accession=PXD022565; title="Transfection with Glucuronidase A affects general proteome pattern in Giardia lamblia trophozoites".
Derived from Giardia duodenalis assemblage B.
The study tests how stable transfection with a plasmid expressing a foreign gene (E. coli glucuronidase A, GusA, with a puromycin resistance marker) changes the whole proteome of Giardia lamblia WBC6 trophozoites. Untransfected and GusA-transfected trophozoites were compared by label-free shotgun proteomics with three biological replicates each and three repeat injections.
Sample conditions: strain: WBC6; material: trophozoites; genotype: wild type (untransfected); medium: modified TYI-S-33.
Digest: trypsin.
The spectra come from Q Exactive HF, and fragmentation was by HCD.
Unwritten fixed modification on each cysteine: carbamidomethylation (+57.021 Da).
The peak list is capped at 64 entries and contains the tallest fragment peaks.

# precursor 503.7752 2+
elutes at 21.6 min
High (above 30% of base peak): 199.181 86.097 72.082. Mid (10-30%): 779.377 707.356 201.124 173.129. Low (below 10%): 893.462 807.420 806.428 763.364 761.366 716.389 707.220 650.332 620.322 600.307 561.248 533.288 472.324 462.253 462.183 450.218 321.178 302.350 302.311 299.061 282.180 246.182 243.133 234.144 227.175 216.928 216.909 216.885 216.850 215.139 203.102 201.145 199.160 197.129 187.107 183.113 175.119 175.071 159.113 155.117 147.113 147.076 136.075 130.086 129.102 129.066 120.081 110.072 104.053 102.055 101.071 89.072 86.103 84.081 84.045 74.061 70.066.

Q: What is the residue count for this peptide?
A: 10 residues in total.

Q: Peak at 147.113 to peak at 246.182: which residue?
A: The observed gap, 99.069, agrees with the residue mass of valine (V), 99.068.

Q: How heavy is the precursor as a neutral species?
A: The value is 1005.536 Da, the product of (m/z − 1.00728) and 2.

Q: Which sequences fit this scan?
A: LSVSSATDVK
Confidence: 0.99

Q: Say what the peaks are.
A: 72.082: Imm-V, 74.061: Imm-T, 84.081: Imm-K-NH3, 86.097: Imm-L/I, 129.102: y1-H2O, 130.086: y1-NH3, 147.076: int SS-CO, 147.113: y1, 159.113: int SV-CO, 173.129: a2, 175.071: int SS, 183.113: b2-H2O, 187.107: int SV, 201.124: b2, 246.182: y2, 282.180: b3-H2O, 462.253: y4, 533.288: y5, 620.322: y6, 707.356: y7, 761.366: b8, 806.428: y8, 893.462: y9

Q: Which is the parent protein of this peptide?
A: Wos2/ putative p23-like domain protein (QR46_4209, A0A132NP66), residues 36 to 45.